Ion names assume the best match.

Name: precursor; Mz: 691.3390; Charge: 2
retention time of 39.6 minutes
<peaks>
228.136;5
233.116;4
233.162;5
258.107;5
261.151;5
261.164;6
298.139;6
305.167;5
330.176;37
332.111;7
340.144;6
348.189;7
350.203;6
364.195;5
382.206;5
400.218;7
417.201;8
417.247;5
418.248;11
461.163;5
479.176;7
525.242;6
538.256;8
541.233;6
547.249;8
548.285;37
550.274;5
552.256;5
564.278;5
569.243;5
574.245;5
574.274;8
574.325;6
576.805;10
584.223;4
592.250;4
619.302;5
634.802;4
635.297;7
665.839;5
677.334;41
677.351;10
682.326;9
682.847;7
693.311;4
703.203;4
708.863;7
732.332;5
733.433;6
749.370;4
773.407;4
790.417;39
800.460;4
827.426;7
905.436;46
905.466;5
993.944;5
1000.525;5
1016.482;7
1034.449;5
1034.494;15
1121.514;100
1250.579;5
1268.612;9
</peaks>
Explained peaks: 417.247 y3 | 548.285 y4 | 677.334 y5 | 790.417 y6 | 905.436 y7 | 1034.494 y8 | 1121.514 y9 | 634.802 y10²⁺ | 261.164 b2 | 348.189 b3 | 592.250 b5 | 400.218 y3-NH3 | 1016.482 y8-H2O | 552.256 y9-H2O²⁺ | 1250.579 y10-H2O | 330.176 b3-H2O | 574.245 b5-H2O | 233.162 a2 | 682.326 prec-H2O²⁺ | 332.111 internal SED | 479.176 internal FSED
Best hit: IFSEDLEMLER
ID confidence: 99%
Other contenders: none
Mods: none
Formula: C60H96N14O21S
Calculated mass: 1380.6595 Da
Matched intensity: 61%
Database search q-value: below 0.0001
From protein: Vanillate demethylase oxygenase subunit A vanA (vanA, A0A0H3CAL1)
Residues: 304-314
Organism: Caulobacter vibrioides
Residues the ladder does not order: L9-R11

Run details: Biological source: Caulobacter vibrioides NA1000. Experimental condition: strain: NA1000; material: whole cells. Cleaved with trypsin. Measurements were performed with timsTOF Pro as the instrument.